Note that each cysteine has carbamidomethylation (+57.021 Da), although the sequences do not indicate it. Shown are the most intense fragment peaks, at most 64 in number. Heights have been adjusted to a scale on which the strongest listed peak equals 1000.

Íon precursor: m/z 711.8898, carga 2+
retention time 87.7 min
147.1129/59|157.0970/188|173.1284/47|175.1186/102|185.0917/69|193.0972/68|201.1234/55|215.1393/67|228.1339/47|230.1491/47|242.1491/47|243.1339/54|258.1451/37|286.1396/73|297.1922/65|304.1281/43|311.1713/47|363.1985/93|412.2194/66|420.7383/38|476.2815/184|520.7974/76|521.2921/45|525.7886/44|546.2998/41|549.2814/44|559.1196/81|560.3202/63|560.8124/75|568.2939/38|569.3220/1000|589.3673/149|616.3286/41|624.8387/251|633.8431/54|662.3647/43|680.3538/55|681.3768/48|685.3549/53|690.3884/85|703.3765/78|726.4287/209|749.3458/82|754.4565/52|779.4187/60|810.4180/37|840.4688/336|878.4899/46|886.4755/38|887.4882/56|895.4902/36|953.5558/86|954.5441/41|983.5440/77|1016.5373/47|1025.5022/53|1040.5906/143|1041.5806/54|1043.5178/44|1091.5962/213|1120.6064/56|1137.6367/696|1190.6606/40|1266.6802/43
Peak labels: 569.3220 is y10++ | 1137.6367 is y10 | 840.4688 is y7 | 624.8387 is b11++ | 726.4287 is y6 | 157.0970 is b1 | 476.2815 is y4 | 589.3673 is y5 | 1040.5906 is y9 | 175.1186 is y1 | 363.1985 is y3 | 953.5558 is y8 | 703.3765 is prec-NH3++ | 520.7974 is y9++ | 560.8124 is y10-NH3++ | 286.1396 is b2 | 185.0917 is internal PS | 412.2194 is internal PSIN | 560.3202 is y10-H2O++ | 1120.6064 is y10-NH3 | 201.1234 is internal SI | 633.8431 is y11++ | 228.1339 is internal IN | 173.1284 is internal SI-CO | 549.2814 is internal PSINH | 1266.6802 is y11 | 662.3647 is internal PSINHI | 420.7383 is y7++ | 258.1451 is a2
First choice: (carb)-IEPSINHILSTR 99%
PTMs: carbamylation on the N-terminus; Precursor mass error: +1.7 ppm; Explained intensity: 69%; Protein's organism: Homo sapiens; Measured neutral mass: 1421.765 Da; Stretches of unproven order: S10-T11

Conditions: The biological material was derived from Homo sapiens. Conditions of this sample: strain: NB4; material: cells; medium: RPMI-1640; method: label-free nanoLC-MS/MS, Q Exactive, Top10 HCD. Enzymatic digestion was performed using trypsin. The technique used to fragment the peptides was HCD.